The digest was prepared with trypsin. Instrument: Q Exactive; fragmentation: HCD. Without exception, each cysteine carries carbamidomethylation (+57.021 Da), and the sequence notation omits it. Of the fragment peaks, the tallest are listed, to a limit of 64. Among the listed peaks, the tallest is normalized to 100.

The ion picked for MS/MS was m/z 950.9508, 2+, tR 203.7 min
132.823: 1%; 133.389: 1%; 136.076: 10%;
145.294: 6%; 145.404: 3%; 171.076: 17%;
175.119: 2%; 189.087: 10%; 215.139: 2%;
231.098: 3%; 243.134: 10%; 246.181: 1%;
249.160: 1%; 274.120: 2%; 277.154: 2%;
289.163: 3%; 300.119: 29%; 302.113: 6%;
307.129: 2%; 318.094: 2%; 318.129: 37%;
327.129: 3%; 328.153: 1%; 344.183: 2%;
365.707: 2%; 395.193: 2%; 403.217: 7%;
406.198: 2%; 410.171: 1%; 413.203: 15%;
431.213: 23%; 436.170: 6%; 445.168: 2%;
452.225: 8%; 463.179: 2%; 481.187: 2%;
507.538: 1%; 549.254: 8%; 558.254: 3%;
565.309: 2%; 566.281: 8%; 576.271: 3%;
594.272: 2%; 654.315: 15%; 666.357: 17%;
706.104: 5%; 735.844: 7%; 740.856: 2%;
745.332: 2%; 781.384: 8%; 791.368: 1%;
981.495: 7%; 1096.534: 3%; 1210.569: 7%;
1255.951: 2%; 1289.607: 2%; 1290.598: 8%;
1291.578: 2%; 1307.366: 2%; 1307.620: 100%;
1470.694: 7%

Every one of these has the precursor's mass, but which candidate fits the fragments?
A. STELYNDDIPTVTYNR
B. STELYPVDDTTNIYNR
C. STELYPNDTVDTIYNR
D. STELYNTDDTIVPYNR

The answer is C. b and y ions matched: 11 for A, 13 for B, 17 for C and 11 for D.

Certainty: 0.99
Assignments: 1307.62 y11; 318.13 b3; 300.12 b3-H2O; 431.21 b4; 171.08 b2-H2O; 666.36 y5; 654.32 y11^2+; 413.20 b4-H2O; 243.13 int EL; 189.09 b2; 136.08 Imm-Y; 452.23 y3; 781.38 y6; 1290.60 y11-NH3; 566.28 a5; 1470.69 y12; 981.50 y8; 735.84 y12^2+; 1210.57 y10; 403.22 a4; 327.13 int PND; 576.27 b5-H2O; 289.16 y2; 231.10 int TE; 1096.53 y9; 565.31 y4; 594.27 b5; 344.18 int TEL; 215.14 int TI; 175.12 y1; 1289.61 y11-H2O; 406.20 int ELY; 277.15 int LY; 249.16 int LY-CO